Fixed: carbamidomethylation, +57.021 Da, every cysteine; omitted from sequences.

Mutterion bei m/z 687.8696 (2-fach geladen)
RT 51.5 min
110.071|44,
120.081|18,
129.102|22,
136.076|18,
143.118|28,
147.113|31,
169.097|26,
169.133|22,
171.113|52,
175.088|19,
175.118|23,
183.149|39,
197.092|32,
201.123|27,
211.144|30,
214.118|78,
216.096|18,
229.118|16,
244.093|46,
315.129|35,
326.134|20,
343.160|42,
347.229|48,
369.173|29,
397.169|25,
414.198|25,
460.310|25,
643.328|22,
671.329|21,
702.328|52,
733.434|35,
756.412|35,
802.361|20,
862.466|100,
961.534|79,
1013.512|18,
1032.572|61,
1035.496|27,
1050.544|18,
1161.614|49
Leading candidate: VNEAVECLLSLK
Confidence: 99%
Molecular formula: C59H103N15O20S; Monoisotopic mass: 1373.7225 Da; Bond coverage: 8 of 11; Protein match: Bifunctional glutamate/proline--tRNA ligase (EPRS1, A0AAA9TMZ2); Location: 856-867; Protein's organism: Bos taurus; Stretches of unproven order: V1-N2, C7-L8, S10-L11
Explained peaks:
129.102,y(1)-H2O
143.118,internal AV-CO
147.113,y(1)
171.113,internal AV
197.092,b(2)-NH3
201.123,internal LS
214.118,b(2)
216.096,internal NE-CO
229.118,internal VE
244.093,internal NE
315.129,internal NEA
326.134,b(3)-NH3
343.160,b(3)
347.229,y(3)
397.169,b(4)-NH3
414.198,b(4)
460.310,y(4)
733.434,y(6)
862.466,y(7)
961.534,y(8)
1032.572,y(9)
1161.614,y(10)

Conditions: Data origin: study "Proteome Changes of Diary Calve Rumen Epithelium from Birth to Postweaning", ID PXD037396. This one is from Bos taurus. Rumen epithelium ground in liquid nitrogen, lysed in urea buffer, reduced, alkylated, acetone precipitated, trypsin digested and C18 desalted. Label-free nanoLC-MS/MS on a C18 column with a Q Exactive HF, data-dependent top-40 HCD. Experimental condition: strain: Holstein; material: rumen epithelium. The protein sample was treated with trypsin for digestion. Instrument: Q Exactive HF (fragmentation by HCD).